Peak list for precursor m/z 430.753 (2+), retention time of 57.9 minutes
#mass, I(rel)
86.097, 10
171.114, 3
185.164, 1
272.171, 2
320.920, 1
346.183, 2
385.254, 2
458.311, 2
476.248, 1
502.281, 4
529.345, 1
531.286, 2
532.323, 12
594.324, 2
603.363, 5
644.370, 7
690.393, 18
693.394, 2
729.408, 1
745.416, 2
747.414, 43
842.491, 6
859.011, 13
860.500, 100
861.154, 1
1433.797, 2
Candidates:
* IGSAFLPR, probability 0.99
Modifications: none
Theoretical neutral mass: 859.4916 Da
Explained intensity: 80%
Backbone bonds with an ion: 6 of 7
Fragment annotation: 272.17 = y2, 385.25 = y3, 532.32 = y4, 603.36 = y5, 690.39 = y6, 747.41 = y7, 171.11 = b2, 476.25 = b5, 729.41 = y7-18, 860.50 = prec, 86.10 = immonium L/I

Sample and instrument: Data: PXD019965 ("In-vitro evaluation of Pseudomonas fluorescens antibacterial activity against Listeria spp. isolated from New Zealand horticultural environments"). The sample derives from Pseudomonas fluorescens. Cultures grown 24 h in BHI broth, pelleted; whole-cell lysates urea-denatured, cysteines alkylated with iodoacetamide, trypsin digested; nanoLC-MS/MS on TripleTOF 6600 with information-dependent acquisition, ProteinPilot search against UniProt P. fluorescens. Recorded for this sample: material: cells; medium: BHI broth; time: 24 h growth; extract: whole-cell lysate, tryptic digest. Proteins were proteolysed with trypsin. Instrument: TripleTOF 6600.